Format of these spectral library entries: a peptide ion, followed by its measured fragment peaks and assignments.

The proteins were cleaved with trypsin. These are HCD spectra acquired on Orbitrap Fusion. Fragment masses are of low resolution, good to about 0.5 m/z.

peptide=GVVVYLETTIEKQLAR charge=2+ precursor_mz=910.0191
129.15, 250 "a2" | 136.11, 196 "immonium Y" | 157.11, 213 "b2" | 171.18, 129 |
175.07, 172 "y1" | 199.25, 150 | 201.01, 126 | 211.17, 178 |
244.14, 136 | 256.09, 1000 "b3" | 257.15, 144 | 286.13, 304 |
327.26, 179 "a4" | 355.18, 474 "b4" | 362.21, 114 | 371.18, 195 |
385.25, 134 | 399.16, 133 | 419.26, 159 | 487.35, 173 "y4" |
490.21, 131 "a5" | 518.25, 246 "b5" | 530.35, 100 "y9^2" | 532.24, 128 |
594.98, 95 "y10^2" | 615.30, 227 "y5" | 616.30, 114 "y5 M+1" | 631.28, 153 "b6" |
651.53, 194 "y11^2" | 723.97, 134 "y12-H2O^2" | 732.64, 223 | 733.44, 219 |
744.35, 217 "y6" | 745.35, 141 | 782.66, 268 "y13^2" | 832.15, 221 "y14^2" |
845.43, 109 | 857.47, 206 "y7" | 858.44, 129 "y7 M+1" | 901.49, 149 |
920.59, 140 | 958.50, 278 "y8" | 959.51, 209 "y8 M+1" | 1001.73, 94 |
1059.51, 462 "y9" | 1060.51, 356 "y9 M+1" | 1061.49, 136 | 1094.82, 120 |
1104.58, 125 | 1105.52, 222 | 1186.62, 118 "b11-H2O" | 1188.61, 696 "y10" |
1189.60, 536 "y10 M+1" | 1190.65, 122 | 1301.68, 694 "y11" | 1302.66, 499 "y11 M+1" |
1303.68, 141 | 1321.63, 215 | 1420.65, 131 | 1464.73, 601 "y12" |
1465.70, 661 "y12 M+1" | 1466.80, 116 | 1563.89, 108 "y13" | 1564.79, 202
Confidence: 99%

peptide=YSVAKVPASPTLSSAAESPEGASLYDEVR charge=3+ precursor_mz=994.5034
129.04, 479 | 136.12, 344 "immonium Y" | 159.11, 234 | 169.09, 167 |
175.11, 323 "y1" | 227.18, 157 | 228.19, 174 | 272.27, 293 |
299.14, 157 | 311.11, 154 | 396.22, 152 | 403.18, 183 "y3" |
421.16, 158 "b4" | 525.66, 154 | 542.60, 224 | 549.21, 255 "b5" |
560.21, 328 | 598.98, 227 | 618.48, 346 "y11^2" | 648.34, 345 "b6" |
661.81, 233 "y12^2" | 662.89, 170 | 676.57, 170 | 681.37, 197 "y5" |
706.73, 182 | 733.23, 162 | 746.51, 492 | 751.09, 176 |
765.96, 160 "b16^2" | 776.96, 165 | 820.26, 167 | 842.47, 273 |
846.10, 234 | 860.42, 280 | 874.30, 174 "b18^2" | 881.55, 266 "y7" |
930.32, 243 | 972.76, 378 | 986.14, 569 | 1009.29, 218 "y9" |
1042.34, 196 | 1088.43, 183 | 1094.70, 178 "b23^2" | 1096.43, 193 |
1099.60, 177 | 1127.85, 205 | 1138.82, 200 | 1146.50, 211 |
1160.15, 261 | 1187.51, 208 | 1188.77, 205 | 1204.82, 250 |
1211.57, 401 | 1235.50, 1000 "y11" | 1236.50, 458 "y11 M+1" | 1253.74, 163 |
1261.73, 241 | 1300.47, 274 | 1301.59, 202 | 1302.59, 158 |
1322.64, 364 "y12" | 1323.54, 233 "y12 M+1" | 1327.65, 157 | 1451.67, 232 "y13"
Confidence: 90%

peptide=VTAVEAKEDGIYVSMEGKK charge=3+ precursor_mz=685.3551
129.06, 211 "y1-H2O" | 136.04, 232 "immonium Y" | 147.18, 98 "y1" | 173.15, 209 "a2" |
175.02, 143 | 183.16, 159 "b2-H2O" | 200.11, 57 | 201.16, 183 "b2" |
235.06, 61 | 249.08, 121 | 254.10, 131 "b3-H2O" | 272.11, 55 "b3" |
300.28, 38 | 332.19, 67 "y3" | 371.22, 53 "b4" | 383.33, 39 |
389.49, 50 | 392.52, 54 | 426.27, 50 | 440.15, 64 |
457.67, 52 | 471.37, 111 "y8^2" | 486.28, 66 | 497.42, 56 |
539.26, 66 | 542.43, 356 | 543.55, 248 | 544.39, 1000 |
571.28, 82 "b6" | 592.36, 52 "y5" | 628.71, 337 | 629.31, 186 |
676.54, 236 | 679.33, 293 "y6" | 702.38, 143 | 751.45, 76 |
767.29, 123 | 773.45, 82 | 777.62, 78 | 778.39, 205 "y7" |
815.46, 88 | 833.47, 66 "y15-H2O^2" | 842.44, 158 "y15^2" | 865.43, 116 |
866.44, 44 | 892.09, 166 "y16^2" | 927.52, 330 "y17^2" | 928.46, 94 |
941.40, 204 "y8" | 959.47, 82 | 978.08, 193 "y18^2" | 978.91, 66 |
1000.40, 85 "b10" | 1030.54, 58 | 1031.45, 59 | 1077.46, 36 |
1094.45, 176 "y10-NH3" | 1095.52, 58 | 1111.59, 55 "y10" | 1113.57, 93 "b11" |
1114.54, 53 "b11 M+1" | 1159.57, 72 | 1226.60, 47 "y11" | 1355.58, 42 "y12"
Confidence: 99%

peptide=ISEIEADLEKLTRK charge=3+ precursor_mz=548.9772
129.18, 40 "y1-H2O" | 136.05, 57 | 173.11, 166 "a2" | 175.16, 52 |
183.09, 64 "b2-H2O" | 189.11, 46 | 201.10, 169 "b2" | 215.16, 83 |
217.06, 110 | 226.12, 61 | 242.16, 63 | 243.13, 62 |
312.15, 76 "b3-H2O" | 315.96, 32 | 330.16, 79 "b3" | 355.08, 57 |
360.23, 31 | 375.19, 36 | 404.28, 47 "y3" | 429.27, 32 |
441.22, 41 | 444.19, 33 "y7^2" | 459.23, 31 | 476.26, 167 |
517.37, 83 "y4" | 521.83, 51 | 537.44, 146 "y9^2" | 589.32, 204 |
593.02, 54 | 594.28, 52 | 601.94, 241 "y10^2" | 604.27, 88 |
645.34, 103 "y5" | 658.61, 383 "y11^2" | 685.45, 42 | 688.39, 102 |
702.52, 93 | 714.04, 148 "y12-H2O^2" | 723.00, 384 "y12^2" | 757.50, 115 "y13-H2O^2 or y6-NH3" |
766.53, 1000 "y13^2" | 767.41, 94 | 817.43, 124 | 818.38, 36 |
829.40, 22 | 874.53, 16 | 887.46, 71 "y7" | 888.57, 30 "y7 M+1" |
928.45, 31 | 945.49, 47 | 958.39, 28 | 1002.58, 81 "y8" |
1003.60, 35 "y8 M+1" | 1042.49, 22 | 1057.43, 22 | 1073.54, 94 "y9" |
1074.50, 60 "y9 M+1" | 1184.59, 13 "y10-H2O" | 1202.61, 88 "y10" | 1203.52, 48 "y10 M+1" |
1315.73, 25 "y11" | 1316.65, 11 "y11 M+1"
Confidence: 99%